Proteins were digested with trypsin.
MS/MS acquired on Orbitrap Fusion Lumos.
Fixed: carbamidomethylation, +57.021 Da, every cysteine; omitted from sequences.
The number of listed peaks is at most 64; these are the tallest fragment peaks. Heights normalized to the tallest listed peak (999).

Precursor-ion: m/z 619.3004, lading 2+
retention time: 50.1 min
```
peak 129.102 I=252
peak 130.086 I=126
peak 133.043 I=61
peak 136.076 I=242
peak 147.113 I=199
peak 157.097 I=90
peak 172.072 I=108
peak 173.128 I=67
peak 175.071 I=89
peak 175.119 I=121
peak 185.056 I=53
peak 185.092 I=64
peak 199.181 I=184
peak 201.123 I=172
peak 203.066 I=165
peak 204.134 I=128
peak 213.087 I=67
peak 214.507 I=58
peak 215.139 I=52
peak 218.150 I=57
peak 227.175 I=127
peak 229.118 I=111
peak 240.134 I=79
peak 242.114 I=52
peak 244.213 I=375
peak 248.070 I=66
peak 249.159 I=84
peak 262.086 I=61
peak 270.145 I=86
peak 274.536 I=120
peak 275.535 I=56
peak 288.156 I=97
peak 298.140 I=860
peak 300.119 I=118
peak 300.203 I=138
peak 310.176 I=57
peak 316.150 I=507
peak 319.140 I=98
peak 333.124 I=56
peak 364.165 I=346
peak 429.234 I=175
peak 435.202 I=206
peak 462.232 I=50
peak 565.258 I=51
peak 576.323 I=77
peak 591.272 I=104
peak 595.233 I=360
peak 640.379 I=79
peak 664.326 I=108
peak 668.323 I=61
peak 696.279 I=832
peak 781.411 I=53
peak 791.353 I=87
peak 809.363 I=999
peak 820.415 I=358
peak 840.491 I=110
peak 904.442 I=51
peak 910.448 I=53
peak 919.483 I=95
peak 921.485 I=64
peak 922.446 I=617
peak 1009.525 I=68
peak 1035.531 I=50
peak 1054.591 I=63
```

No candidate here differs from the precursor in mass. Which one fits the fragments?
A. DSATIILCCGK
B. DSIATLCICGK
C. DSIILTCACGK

Select C (DSIILTCACGK).

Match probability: 99%
Marked peaks: y1-H2O at 129.102, y1-NH3 at 130.086, imm. C(cam) at 133.043, y1 at 147.113, int SI-CO at 173.128, a2 at 175.071, b2-H2O at 185.056, int II-CO at 199.181, int SI at 201.123, b2 at 203.066, y2 at 204.134, int LT at 215.139, int II at 227.175, int TC at 262.086, a3 at 288.156, b3-H2O at 298.140, b3 at 316.150, int TCA at 333.124, y3 at 364.165, b4 at 429.234, y4 at 435.202, y5 at 595.233, y6 at 696.279, y7-H2O at 791.353, y7 at 809.363, y8-H2O at 904.442, y8 at 922.446, y9 at 1035.531
Probable co-eluting peptide: GNFVGVVSDSTR, 2+, precursor 619.31. Ions: b2 at 172.072, y1 at 175.119, b3 at 319.140, y5 at 565.258, y6 at 664.326, y8 at 820.415, y9 at 919.483